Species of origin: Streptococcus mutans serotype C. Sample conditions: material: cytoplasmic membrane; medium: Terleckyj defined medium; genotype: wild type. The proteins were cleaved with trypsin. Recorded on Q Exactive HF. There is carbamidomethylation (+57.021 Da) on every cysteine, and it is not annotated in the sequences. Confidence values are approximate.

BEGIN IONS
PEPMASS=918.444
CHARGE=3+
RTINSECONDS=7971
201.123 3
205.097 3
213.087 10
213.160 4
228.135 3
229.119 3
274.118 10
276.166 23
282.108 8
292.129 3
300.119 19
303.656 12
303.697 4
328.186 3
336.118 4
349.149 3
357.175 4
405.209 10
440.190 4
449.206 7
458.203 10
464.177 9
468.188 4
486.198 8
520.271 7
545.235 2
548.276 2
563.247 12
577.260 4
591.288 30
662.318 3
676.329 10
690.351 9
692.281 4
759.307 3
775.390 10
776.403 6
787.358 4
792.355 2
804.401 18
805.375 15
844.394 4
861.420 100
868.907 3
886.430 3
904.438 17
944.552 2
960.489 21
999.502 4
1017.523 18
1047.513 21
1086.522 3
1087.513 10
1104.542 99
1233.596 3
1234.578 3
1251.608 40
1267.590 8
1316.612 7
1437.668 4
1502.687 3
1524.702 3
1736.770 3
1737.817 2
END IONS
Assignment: IVDGYQVELPDSWFGSVGNVWETR (near certain, 99%)
Matched intensity: 82% | Backbone bonds with an ion: 19 of 23 | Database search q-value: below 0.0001 | Protein: Alpha-1,4 glucan phosphorylase (IGS65_001035, A0AAX1K3M9) | Residues: 151-174 | Neutral mass: 2752.310 Da | Order taken from the database: I1-V2, G4-Y5, P10-D11, T23-R24
Peak labels:
| m/z | ion |
|---|---|
| 201.123 | internal VE-CO |
| 205.097 | internal FG |
| 213.087 | internal PD |
| 213.160 | b2 |
| 228.135 | internal QV |
| 229.119 | internal VE |
| 274.118 | internal SW |
| 276.166 | y2 |
| 282.108 | internal PDS-H2O |
| 292.129 | internal YQ |
| 300.119 | internal PDS |
| 328.186 | b3 |
| 336.118 | internal DGY |
| 349.149 | internal GYQ |
| 357.175 | internal QVE |
| 405.209 | y3 |
| 464.177 | internal DGYQ |
| 486.198 | internal PDSW |
| 520.271 | a5 |
| 548.276 | b5 |
| 591.288 | y4 |
| 676.329 | b6 |
| 690.351 | y5 |
| 775.390 | b7 |
| 804.401 | y6 |
| 844.394 | y7-NH3 |
| 861.420 | y7 |
| 868.907 | y15++ |
| 886.430 | b8-H2O |
| 904.438 | b8 |
| 960.489 | y8 |
| 999.502 | b9-H2O |
| 1017.523 | b9 |
| 1047.513 | y9 |
| 1086.522 | y10-H2O |
| 1087.513 | y10-NH3 |
| 1104.542 | y10 |
| 1233.596 | y11-H2O |
| 1234.578 | y11-NH3 |
| 1251.608 | y11 |
| 1437.668 | y12 |
| 1524.702 | y13 |